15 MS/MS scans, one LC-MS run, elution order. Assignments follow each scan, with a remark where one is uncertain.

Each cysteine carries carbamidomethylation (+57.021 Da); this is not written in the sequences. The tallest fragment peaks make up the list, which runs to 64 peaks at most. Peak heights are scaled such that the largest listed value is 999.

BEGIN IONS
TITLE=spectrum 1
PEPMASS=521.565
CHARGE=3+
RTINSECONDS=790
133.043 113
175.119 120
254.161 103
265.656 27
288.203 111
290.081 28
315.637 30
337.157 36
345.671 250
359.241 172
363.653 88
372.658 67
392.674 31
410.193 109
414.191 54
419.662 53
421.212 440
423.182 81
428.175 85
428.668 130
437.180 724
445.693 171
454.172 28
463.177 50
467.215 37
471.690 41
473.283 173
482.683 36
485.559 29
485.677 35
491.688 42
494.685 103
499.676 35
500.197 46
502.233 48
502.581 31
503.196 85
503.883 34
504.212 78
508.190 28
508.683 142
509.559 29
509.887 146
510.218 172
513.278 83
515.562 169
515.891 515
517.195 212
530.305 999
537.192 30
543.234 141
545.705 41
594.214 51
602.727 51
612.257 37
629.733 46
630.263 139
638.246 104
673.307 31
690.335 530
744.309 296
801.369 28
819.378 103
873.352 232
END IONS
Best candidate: RPCESNECGNAIR
ID confidence: confident, 99%
Measured neutral mass: 1561.673 Da
Stretches of unproven order: R1-P2
Ion assignments: 530.305 y5 | 437.180 b7 2+ | 690.335 y6 | 515.891 precursor-NH3 3+ | 744.309 b6 | 345.671 y6 2+ | 873.352 b7 | 517.195 b8 2+ | 473.283 y4 | 359.241 y3 | 515.562 precursor-H2O 3+ | 508.683 b8-NH3 2+ | 543.234 b4 | 630.263 b5 | 428.668 b7-NH3 2+ | 175.119 y1 | 133.043 Imm-C(cam) | 288.203 y2 | 410.193 y7 2+ | 638.246 b11 2+ | 819.378 y7 | 254.161 b2 | 363.653 b6-H2O 2+ | 428.175 b7-H2O 2+ | 513.278 y5-NH3 | 372.658 b6 2+ | 414.191 b3 | 594.214 b10-NH3 2+ | 602.727 b10 2+ | 629.733 b11-NH3 2+ | 545.705 b9 2+ | 467.215 y8 2+ | 612.257 b5-H2O | 337.157 y6-NH3 2+ | 673.307 y6-NH3 | 537.192 b9-NH3 2+ | 315.637 b5 2+ | 801.369 y7-H2O | 290.081 int. CE | 508.190 b8-H2O 2+ | 265.656 y5 2+

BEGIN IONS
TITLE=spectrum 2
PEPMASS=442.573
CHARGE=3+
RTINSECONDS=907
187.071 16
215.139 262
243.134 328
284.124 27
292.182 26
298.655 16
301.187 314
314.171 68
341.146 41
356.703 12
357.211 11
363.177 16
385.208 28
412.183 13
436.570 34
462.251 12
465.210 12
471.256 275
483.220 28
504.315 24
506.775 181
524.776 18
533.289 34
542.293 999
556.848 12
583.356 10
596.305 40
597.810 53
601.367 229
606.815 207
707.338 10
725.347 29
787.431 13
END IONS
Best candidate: LEAAGPGEPGTKAK
ID confidence: confident, 99%
Measured neutral mass: 1324.697 Da
Stretches of unproven order: G5-P6, G10-K14
Ion assignments: 542.293 y12 2+ | 243.134 b2 | 301.187 y6 2+ | 471.256 y10 2+ | 215.139 a2 | 601.367 y6 | 606.815 y13 2+ | 506.775 y11 2+ | 314.171 b3 | 597.810 y13-H2O 2+ | 341.146 int. GPGE | 596.305 b7 | 436.570 precursor-H2O 3+ | 533.289 y12-H2O 2+ | 725.347 b8 | 385.208 b4 | 284.124 int. PGE | 292.182 y6-H2O 2+ | 504.315 y5 | 187.071 int. GE | 787.431 y8 | 462.251 y10-H2O 2+ | 356.703 y7-H2O 2+ | 357.211 a4 | 707.338 b8-H2O | 583.356 y6-H2O

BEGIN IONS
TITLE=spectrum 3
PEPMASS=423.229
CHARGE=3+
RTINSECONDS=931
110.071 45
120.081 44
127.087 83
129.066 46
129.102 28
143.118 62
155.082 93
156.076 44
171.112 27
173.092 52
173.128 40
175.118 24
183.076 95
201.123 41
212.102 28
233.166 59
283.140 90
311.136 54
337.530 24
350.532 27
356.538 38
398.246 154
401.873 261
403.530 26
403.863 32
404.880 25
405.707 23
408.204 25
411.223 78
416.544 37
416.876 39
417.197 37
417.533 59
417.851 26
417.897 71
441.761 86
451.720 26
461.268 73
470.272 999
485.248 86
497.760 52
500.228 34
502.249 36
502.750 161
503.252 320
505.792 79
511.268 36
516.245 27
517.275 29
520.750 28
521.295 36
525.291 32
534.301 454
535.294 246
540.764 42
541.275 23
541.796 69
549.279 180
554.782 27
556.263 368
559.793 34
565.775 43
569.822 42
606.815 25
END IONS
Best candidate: EAGAGSPGPKAGLR
ID confidence: confident, 99%
Measured neutral mass: 1266.665 Da
Stretches of unproven order: P7-L13
Ion assignments: 470.272 y10 2+ | 534.301 y12 2+ | 398.246 y8 2+ | 183.076 b2-H2O | 441.761 y9 2+ | 505.792 y11 2+ | 461.268 y10-H2O 2+ | 311.136 b4-H2O | 173.092 a2 | 569.822 y13 2+ | 356.538 y12 3+ | 525.291 y12-H2O 2+ | 337.530 y11 3+ | 175.118 y1

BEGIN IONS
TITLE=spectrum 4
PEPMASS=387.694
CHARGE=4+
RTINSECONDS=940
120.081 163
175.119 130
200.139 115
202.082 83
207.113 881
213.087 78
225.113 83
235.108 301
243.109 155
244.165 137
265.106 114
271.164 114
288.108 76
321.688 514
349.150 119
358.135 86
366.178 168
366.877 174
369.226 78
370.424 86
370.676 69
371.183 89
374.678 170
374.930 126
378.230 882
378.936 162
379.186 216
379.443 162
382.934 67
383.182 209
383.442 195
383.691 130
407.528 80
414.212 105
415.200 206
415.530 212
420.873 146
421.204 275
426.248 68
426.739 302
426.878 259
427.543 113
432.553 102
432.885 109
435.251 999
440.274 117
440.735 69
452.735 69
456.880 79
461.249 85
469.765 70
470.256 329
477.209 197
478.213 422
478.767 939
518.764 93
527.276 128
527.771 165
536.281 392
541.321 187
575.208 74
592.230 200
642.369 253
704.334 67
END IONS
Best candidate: SFNQDSNLTTHKR
ID confidence: confident, 99%
Measured neutral mass: 1546.747 Da
Stretches of unproven order: S1-F2, H11-K12
Ion assignments: 435.251 y7 2+ | 478.767 y8 2+ | 378.230 y6 2+ | 207.113 a2 | 321.688 y5 2+ | 536.281 y9 2+ | 470.256 y8-NH3 2+ | 426.739 y7-NH3 2+ | 235.108 b2 | 642.369 y5 | 592.230 b5 | 477.209 b4 | 383.442 precursor-NH3 4+ | 541.321 y4 | 527.771 y9-NH3 2+ | 120.081 Imm-F | 243.109 int. NQ | 383.691 precursor-NH3 4+ isotope | 175.119 y1 | 527.276 y9-H2O 2+ | 349.150 b3 | 440.274 y3 | 271.164 y4 2+ | 358.135 int. NQD | 202.082 int. SN | 369.226 y6-H2O 2+ | 575.208 b5-NH3 | 469.765 y8-H2O 2+ | 426.248 y7-H2O 2+

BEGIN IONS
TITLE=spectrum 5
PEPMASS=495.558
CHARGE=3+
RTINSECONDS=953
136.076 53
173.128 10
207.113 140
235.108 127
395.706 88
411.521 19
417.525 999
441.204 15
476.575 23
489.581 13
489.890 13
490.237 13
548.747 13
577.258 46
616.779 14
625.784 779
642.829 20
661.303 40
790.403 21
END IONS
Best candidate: YAPGSATMKECNR
ID confidence: probable, 90%
Measured neutral mass: 1483.652 Da
Stretches of unproven order: S5-R13
Ion assignments: 417.525 y11 3+ | 625.784 y11 2+ | 207.113 a2 | 235.108 b2 | 136.076 Imm-Y | 577.258 y10 2+ | 661.303 y12 2+ | 441.204 y12 3+ | 616.779 y11-H2O 2+ | 548.747 y9 2+

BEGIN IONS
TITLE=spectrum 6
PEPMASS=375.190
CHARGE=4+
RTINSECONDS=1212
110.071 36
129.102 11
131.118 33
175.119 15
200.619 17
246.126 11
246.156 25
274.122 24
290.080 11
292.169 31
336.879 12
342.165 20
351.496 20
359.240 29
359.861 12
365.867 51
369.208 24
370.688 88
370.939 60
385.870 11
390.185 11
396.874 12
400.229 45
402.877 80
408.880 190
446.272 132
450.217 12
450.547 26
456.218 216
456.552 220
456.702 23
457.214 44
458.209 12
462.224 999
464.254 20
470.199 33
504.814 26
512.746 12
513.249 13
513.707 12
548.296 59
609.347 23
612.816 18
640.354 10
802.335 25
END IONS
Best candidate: LCEARMPGHSLAR
ID confidence: confident, 99%
Measured neutral mass: 1496.731 Da
Stretches of unproven order: A4-M6
Ion assignments: 462.224 y12 3+ | 408.880 y11 3+ | 446.272 y4 | 370.688 precursor-H2O 4+ | 370.939 precursor-NH3 4+ | 548.296 y10 2+ | 365.867 y10 3+ | 110.071 Imm-H | 292.169 y5 2+ | 359.240 y3 | 246.156 y2 | 369.208 y7 2+ | 274.122 b2 | 351.496 b9 3+ | 612.816 y11 2+ | 175.119 y1 | 458.209 b8 2+ | 246.126 a2 | 290.080 int. CE | 640.354 y6

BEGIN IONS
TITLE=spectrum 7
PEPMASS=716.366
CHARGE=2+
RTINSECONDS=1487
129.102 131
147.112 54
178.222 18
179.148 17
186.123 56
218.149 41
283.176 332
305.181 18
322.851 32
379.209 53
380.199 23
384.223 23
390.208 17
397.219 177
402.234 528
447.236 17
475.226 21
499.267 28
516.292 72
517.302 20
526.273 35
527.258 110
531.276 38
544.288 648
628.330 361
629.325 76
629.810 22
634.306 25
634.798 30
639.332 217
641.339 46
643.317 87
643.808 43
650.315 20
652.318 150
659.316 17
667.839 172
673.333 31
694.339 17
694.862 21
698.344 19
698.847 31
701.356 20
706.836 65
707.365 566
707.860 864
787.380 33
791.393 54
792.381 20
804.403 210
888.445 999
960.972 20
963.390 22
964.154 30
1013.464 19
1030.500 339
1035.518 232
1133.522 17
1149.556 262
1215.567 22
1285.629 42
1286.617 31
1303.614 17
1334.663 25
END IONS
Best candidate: PGKNFPYPEPSAK
ID confidence: confident, 99%
Measured neutral mass: 1430.717 Da
Stretches of unproven order: none
Ion assignments: 888.445 y8 | 707.860 precursor-NH3 2+ | 544.288 b5 | 707.365 precursor-H2O 2+ | 402.234 y4 | 628.330 y6 | 1030.500 b9 | 283.176 b3 | 1149.556 y10 | 1035.518 y9 | 639.332 y11 2+ | 804.403 b7 | 397.219 b4 | 667.839 y12 2+ | 129.102 y1-H2O | 527.258 b5-NH3 | 643.317 b12 2+ | 516.292 a5 | 186.123 int. GK | 791.393 y7 | 147.112 y1 | 379.209 b4-H2O | 641.339 b6 | 1285.629 b12 | 218.149 y2 | 531.276 y5 | 526.273 b5-H2O | 787.380 b7-NH3 | 634.798 b12-NH3 2+ | 1334.663 y12 | 634.306 b12-H2O 2+ | 384.223 y4-H2O | 1013.464 b9-NH3 | 305.181 y3 | 447.236 int. GKNF

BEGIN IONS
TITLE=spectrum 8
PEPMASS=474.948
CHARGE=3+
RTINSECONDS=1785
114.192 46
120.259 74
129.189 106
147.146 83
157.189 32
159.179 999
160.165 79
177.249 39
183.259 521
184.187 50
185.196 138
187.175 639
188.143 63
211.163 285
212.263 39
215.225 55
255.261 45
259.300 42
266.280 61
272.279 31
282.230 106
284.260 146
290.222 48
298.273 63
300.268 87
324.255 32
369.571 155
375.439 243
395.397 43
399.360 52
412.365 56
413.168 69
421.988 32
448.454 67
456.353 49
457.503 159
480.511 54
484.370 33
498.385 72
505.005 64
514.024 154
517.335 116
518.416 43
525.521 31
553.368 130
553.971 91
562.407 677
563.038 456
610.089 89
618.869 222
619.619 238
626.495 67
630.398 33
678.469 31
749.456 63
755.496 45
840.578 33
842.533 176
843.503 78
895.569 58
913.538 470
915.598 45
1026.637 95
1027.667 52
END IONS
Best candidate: SVLPIASETLKHK
ID confidence: possible, 60%
Measured neutral mass: 1421.822 Da
Ion assignments: 618.869 y11 2+

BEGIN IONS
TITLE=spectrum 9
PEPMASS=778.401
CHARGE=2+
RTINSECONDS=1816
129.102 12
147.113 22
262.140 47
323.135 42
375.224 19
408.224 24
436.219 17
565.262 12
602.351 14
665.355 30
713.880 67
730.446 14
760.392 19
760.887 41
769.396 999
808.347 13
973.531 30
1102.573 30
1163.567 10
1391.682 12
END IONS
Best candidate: EPNLENEKNLLDK
ID confidence: confident, 99%
Measured neutral mass: 1554.787 Da
Stretches of unproven order: N3-L4, N6-E7, N9-L10
Ion assignments: 769.396 precursor-H2O 2+ | 713.880 y12 2+ | 262.140 y2 | 323.135 b3-H2O | 665.355 y11 2+ | 973.531 y8 | 1102.573 y9 | 147.113 y1 | 375.224 y3 | 436.219 b4-H2O | 602.351 y5 | 730.446 y6 | 808.347 b7-H2O | 565.262 b5-H2O | 1391.682 b12-H2O | 129.102 y1-H2O | 1163.567 b10-H2O

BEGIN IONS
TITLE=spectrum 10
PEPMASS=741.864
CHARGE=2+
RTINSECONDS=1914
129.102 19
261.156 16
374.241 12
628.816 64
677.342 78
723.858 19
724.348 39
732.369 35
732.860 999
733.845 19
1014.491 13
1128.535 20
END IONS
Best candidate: EPKNSSFGFDINK
ID confidence: confident, 99%
Measured neutral mass: 1481.713 Da
Stretches of unproven order: S5-D10, N12-K13
Ion assignments: 732.860 precursor-H2O 2+ | 677.342 y12 2+ | 628.816 y11 2+ | 1128.535 y10 | 129.102 y1-H2O | 261.156 y2 | 1014.491 y9 | 374.241 y3

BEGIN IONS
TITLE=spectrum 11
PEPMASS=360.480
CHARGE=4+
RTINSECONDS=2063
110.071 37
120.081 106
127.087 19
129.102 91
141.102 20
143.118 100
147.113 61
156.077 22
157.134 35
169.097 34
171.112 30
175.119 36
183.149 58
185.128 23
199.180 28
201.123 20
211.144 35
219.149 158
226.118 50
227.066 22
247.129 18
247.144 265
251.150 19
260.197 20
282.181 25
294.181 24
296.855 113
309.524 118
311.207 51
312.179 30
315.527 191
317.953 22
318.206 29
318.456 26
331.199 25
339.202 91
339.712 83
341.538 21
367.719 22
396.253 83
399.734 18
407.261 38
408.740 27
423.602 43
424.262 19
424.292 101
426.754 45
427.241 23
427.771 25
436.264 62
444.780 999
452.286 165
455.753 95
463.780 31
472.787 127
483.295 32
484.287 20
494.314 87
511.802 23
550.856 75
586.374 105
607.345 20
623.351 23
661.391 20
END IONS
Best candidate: LGPALVPLHRLPR
ID confidence: confident, 99%
Measured neutral mass: 1437.891 Da
Stretches of unproven order: L1-G2, H9-P12
Ion assignments: 444.780 y7 2+ | 452.286 b5 | 296.855 y7 3+ | 586.374 y10 2+ | 424.292 a5 | 143.118 a2 | 339.202 b4 | 494.314 y8 2+ | 396.253 y6 2+ | 339.712 y5 2+ | 550.856 y9 2+ | 436.264 y7-NH3 2+ | 183.149 int. PL-CO | 311.207 a4 | 226.118 int. GPA | 423.602 y11 3+ | 110.071 Imm-H | 175.119 y1 | 157.134 int. AL-CO | 211.144 int. PL | 169.097 int. PA | 171.112 b2 | 318.206 y11 4+ isotope | 318.456 y11 4+ 2nd isotope | 331.199 y5-NH3 2+ | 282.181 int. PAL | 185.128 int. AL | 317.953 y11 4+ | 141.102 int. PA-CO | 661.391 y5-NH3 | 251.150 int. LH

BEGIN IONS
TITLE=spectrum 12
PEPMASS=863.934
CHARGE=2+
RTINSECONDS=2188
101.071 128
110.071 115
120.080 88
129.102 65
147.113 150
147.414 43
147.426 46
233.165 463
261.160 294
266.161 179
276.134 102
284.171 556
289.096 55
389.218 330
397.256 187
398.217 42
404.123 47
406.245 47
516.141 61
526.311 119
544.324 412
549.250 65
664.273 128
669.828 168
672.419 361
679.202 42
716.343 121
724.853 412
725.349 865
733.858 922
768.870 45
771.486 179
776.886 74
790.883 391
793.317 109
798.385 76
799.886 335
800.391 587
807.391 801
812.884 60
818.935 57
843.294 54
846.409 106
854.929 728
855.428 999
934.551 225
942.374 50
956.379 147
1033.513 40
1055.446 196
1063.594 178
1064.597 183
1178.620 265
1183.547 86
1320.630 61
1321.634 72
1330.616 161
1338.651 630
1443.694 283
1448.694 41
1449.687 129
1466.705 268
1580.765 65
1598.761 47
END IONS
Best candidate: IFQCDEYVKFLHK
ID confidence: confident, 99%
Measured neutral mass: 1725.853 Da
Stretches of unproven order: none
Ion assignments: 855.428 precursor-NH3 2+ | 733.858 y11 2+ | 725.349 y11-NH3 2+ | 807.391 y12 2+ | 854.929 precursor-H2O 2+ | 1338.651 y10 | 284.171 y2 | 233.165 a2 | 544.324 y4 | 724.853 y11-H2O 2+ | 790.883 b12 2+ | 672.419 y5 | 389.218 b3 | 261.160 b2 | 1443.694 b11 | 1466.705 y11 | 1178.620 y9 | 934.551 y7 | 1055.446 b8 | 397.256 y3 | 1064.597 y8 isotope | 266.161 y2-H2O | 771.486 y6 | 1063.594 y8 | 669.828 y10 2+ | 1330.616 b10 | 147.113 y1 | 956.379 b7 | 1449.687 y11-NH3 | 664.273 b5 | 101.071 Imm-Q | 526.311 y4-H2O | 110.071 Imm-H | 793.317 b6 | 276.134 int. FQ | 120.080 Imm-F | 1183.547 b9 | 798.385 y12-H2O 2+ | 1321.634 y10-NH3 | 129.102 y1-H2O | 549.250 b4 | 1580.765 b12 | 1320.630 y10-H2O | 289.096 int. QC | 404.123 int. QCD | 398.217 int. FLH | 1448.694 y11-H2O

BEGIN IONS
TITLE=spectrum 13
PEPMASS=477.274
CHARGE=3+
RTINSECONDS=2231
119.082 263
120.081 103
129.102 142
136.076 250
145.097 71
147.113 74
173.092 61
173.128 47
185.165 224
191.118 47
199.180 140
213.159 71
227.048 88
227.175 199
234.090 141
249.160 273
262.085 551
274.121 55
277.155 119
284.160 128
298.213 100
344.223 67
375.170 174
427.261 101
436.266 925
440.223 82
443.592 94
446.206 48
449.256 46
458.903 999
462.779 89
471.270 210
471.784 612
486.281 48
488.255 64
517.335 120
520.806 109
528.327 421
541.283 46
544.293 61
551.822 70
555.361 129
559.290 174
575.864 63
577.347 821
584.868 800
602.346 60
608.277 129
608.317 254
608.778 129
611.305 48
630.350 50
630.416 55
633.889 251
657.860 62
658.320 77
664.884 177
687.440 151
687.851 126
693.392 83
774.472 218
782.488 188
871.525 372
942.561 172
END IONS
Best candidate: TCLLAPSGLEKLK
ID confidence: confident, 99%
Measured neutral mass: 1428.800 Da
Stretches of unproven order: E10-L12
Ion assignments: 436.266 y8 2+ | 584.868 y11 2+ | 471.784 y9 2+ | 262.085 b2 | 528.327 y10 2+ | 871.525 y8 | 774.472 y7 | 471.270 precursor-H2O 3+ | 227.175 int. LL | 664.884 y12 2+ | 375.170 b3 | 559.290 b5 | 942.561 y9 | 687.440 y6 | 129.102 y1-H2O | 234.090 a2 | 199.180 int. LL-CO | 517.335 y4 | 427.261 y8-H2O 2+ | 298.213 int. LLA | 443.592 y12 3+ | 462.779 y9-H2O 2+ | 147.113 y1 | 344.223 y6 2+ | 488.255 b4 | 575.864 y11-H2O 2+ | 630.416 y5 | 274.121 int. CL | 541.283 b5-H2O

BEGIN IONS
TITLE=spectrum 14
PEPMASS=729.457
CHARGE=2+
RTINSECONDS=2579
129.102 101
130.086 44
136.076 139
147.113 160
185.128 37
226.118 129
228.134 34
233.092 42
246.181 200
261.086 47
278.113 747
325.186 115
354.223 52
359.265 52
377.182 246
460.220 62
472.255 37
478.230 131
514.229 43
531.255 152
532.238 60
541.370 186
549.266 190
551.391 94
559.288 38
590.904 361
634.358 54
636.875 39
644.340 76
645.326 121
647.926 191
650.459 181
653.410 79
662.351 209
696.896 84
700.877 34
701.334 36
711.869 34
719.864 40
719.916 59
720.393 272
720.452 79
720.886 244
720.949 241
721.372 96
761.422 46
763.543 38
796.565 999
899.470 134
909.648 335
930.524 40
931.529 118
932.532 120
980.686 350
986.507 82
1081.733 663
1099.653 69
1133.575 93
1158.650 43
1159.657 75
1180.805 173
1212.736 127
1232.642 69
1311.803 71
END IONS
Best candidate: YNVTAIPKLVIVK
ID confidence: confident, 99%
Measured neutral mass: 1456.899 Da
Stretches of unproven order: P7-V10
Ion assignments: 796.565 y7 | 278.113 b2 | 1081.733 y10 | 590.904 y11 2+ | 980.686 y9 | 909.648 y8 | 377.182 b3 | 720.949 precursor-NH3 2+ | 662.351 b6 | 246.181 y2 | 647.926 y12 2+ | 549.266 b5 | 541.370 y10 2+ | 650.459 int. PKLVIV | 1180.805 y11 | 147.113 y1 | 531.255 b5-H2O | 136.076 Imm-Y | 478.230 b4 | 1212.736 b11 | 645.326 b6-NH3 | 129.102 y1-H2O | 551.391 int. PKLVI | 720.452 precursor-H2O 2+ | 644.340 b6-H2O | 1311.803 b12 | 1099.653 b10 | 460.220 b4-H2O | 532.238 b5-NH3 | 634.358 a6 | 359.265 y3 | 261.086 b2-NH3 | 130.086 y1-NH3 | 185.128 int. AI

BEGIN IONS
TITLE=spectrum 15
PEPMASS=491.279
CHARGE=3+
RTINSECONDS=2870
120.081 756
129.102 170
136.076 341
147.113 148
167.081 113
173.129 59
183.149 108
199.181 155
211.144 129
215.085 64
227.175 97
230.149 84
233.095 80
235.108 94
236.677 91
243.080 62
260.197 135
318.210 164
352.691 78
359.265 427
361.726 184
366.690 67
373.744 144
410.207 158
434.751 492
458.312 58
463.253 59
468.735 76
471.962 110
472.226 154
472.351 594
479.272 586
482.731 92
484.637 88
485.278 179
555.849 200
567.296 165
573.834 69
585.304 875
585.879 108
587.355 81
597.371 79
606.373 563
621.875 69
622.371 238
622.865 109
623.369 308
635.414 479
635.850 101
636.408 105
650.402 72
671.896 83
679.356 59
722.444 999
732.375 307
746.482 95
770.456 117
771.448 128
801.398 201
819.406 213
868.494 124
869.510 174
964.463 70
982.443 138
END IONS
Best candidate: EMTKLFSYIVIK
ID confidence: confident, 99%
Measured neutral mass: 1470.815 Da
Stretches of unproven order: K4-L5
Ion assignments: 722.444 y6 | 585.304 b5-H2O | 120.081 Imm-F | 472.351 y4 | 606.373 y10 2+ | 635.414 y5 | 359.265 y3 | 136.076 Imm-Y | 732.375 b6-H2O | 819.406 b7-H2O | 555.849 y9 2+ | 361.726 y6 2+ | 485.278 precursor-H2O 3+ | 869.510 y7 | 129.102 y1-H2O | 318.210 y5 2+ | 410.207 b7-H2O 2+ | 472.226 b4-H2O | 147.113 y1 | 260.197 y2 | 235.108 int. FS | 236.677 y4 2+ | 230.149 int. TK | 671.896 y11 2+ | 233.095 a2 | 597.371 y10-H2O 2+ | 366.690 b6-H2O 2+ | 243.080 b2-H2O | 463.253 int. SYIV

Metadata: Sample conditions: run type: standard. The peptide ions were fragmented by HCD. Source: synthetic peptides.